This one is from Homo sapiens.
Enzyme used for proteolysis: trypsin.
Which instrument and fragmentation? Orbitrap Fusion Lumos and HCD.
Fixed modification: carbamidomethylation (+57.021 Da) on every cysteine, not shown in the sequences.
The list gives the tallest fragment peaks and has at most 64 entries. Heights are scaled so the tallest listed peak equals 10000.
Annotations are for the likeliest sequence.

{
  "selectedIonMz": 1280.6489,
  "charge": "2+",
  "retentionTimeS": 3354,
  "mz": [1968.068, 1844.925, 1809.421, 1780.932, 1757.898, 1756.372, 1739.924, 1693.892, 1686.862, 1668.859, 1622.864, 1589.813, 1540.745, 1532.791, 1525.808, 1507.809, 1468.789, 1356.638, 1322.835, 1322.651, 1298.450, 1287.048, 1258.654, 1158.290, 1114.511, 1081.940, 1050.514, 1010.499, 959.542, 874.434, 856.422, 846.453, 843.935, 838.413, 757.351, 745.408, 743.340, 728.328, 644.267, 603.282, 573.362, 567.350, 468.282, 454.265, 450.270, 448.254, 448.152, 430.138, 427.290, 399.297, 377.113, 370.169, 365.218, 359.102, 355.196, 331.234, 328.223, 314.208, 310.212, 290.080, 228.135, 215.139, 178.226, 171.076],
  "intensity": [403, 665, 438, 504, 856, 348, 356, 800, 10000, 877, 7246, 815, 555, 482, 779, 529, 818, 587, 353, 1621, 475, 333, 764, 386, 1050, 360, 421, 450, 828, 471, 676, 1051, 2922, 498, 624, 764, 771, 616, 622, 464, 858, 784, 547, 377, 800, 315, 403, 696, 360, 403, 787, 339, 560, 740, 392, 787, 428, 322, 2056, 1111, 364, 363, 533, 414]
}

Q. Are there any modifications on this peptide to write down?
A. Yes, this peptide has oxidation on M14.

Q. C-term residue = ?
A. K, that is, lysine.

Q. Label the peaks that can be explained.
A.
* 331.234 = y3
* 573.362 = y5
* 745.408 = y7
* 846.453 = y8
* 959.542 = y9
* 1322.651 = y12
* 1532.791 = y14
* 1589.813 = y15
* 1686.862 = y16
* 843.935 = y16(2+)
* 1757.898 = y17
* 1844.925 = y18
* 215.139 = b2
* 328.223 = b3
* 427.290 = b4
* 874.434 = b8
* 314.208 = y3-17
* 1258.654 = y12-64
* 1468.789 = y14-64
* 1525.808 = y15-64
* 1622.864 = y16-64
* 1668.859 = y16-18
* 1693.892 = y17-64
* 1780.932 = y18-64
* 310.212 = b3-18
* 856.422 = b8-18
* 1010.499 = b10-18
* 399.297 = a4
* 290.080 = internal CE
* 359.102 = internal CES-18
* 365.218 = internal PGPI
* 377.113 = internal CES
* 448.152 = internal CESA

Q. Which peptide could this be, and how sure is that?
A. LTLVCESAPGPITM(ox)DLTGDLEALK (0.99)